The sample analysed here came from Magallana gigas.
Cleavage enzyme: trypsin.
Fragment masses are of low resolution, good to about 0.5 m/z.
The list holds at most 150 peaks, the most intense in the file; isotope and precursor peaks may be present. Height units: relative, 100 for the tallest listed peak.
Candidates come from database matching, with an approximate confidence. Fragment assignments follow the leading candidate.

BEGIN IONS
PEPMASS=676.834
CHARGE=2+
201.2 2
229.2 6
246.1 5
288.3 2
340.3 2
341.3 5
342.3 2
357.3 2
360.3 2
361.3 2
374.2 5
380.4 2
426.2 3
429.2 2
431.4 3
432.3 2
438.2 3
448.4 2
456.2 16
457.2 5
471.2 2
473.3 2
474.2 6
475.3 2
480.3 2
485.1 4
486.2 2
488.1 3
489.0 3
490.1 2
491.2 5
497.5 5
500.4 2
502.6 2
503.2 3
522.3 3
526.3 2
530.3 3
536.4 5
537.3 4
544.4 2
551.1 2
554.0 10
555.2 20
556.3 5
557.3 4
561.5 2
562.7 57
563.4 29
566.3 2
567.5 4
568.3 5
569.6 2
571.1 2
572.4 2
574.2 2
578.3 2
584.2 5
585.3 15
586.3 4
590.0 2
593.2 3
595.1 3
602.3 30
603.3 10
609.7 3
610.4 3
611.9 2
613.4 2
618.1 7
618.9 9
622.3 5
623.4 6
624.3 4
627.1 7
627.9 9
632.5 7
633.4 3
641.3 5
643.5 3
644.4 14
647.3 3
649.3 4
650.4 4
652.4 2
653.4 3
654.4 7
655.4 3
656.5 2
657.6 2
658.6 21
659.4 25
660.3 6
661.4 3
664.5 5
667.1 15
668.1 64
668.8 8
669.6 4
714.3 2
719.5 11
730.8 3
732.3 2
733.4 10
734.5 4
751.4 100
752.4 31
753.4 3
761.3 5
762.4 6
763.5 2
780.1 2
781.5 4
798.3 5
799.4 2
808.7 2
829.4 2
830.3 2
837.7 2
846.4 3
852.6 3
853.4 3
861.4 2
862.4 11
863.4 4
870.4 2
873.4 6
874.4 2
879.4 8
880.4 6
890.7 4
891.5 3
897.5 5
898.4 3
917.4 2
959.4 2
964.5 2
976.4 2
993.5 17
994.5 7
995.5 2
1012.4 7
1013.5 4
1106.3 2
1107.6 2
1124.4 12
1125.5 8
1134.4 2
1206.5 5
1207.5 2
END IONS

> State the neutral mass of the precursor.
First m/z − 1.00728, then × 2: 1351.653 Da.

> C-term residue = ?
K, that is, lysine.

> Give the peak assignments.
201.2 a2; 229.2 b2; 438.2 y4-H2O; 456.2 y4; 474.2 b4; 475.3 b4 13C; 554.0 y10-H2O++; 555.2 y5; 556.3 y5 13C; 562.7 y10++; 574.2 a5; 584.2 b5-H2O; 585.3 b5-NH3; 586.3 b5-NH3 13C; 602.3 b5; 603.3 b5 13C; 654.4 y6; 655.4 y6 13C; 668.1 prec-H2O++; 668.8 prec-NH3++; 733.4 y7-H2O; 734.5 y7-H2O 13C; 751.4 y7; 752.4 y7 13C; 798.3 b7; 799.4 b7 13C; 862.4 y8-NH3; 863.4 y8-NH3 13C; 879.4 y8; 897.5 b8; 898.4 b8 13C; 976.4 y9-NH3; 993.5 y9; 1012.4 b9; 1013.5 b9 13C; 1107.6 y10-NH3; 1124.4 y10; 1125.5 y10 13C; 1206.5 b11; 1207.5 b11 13C

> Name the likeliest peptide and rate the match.
VEMNQPVVDGHK
Confidence: 0.99
Could also be: none found

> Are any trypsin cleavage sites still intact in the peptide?
Zero.

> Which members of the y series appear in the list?
y4, y5, y6, y7, y8, y9 and y10.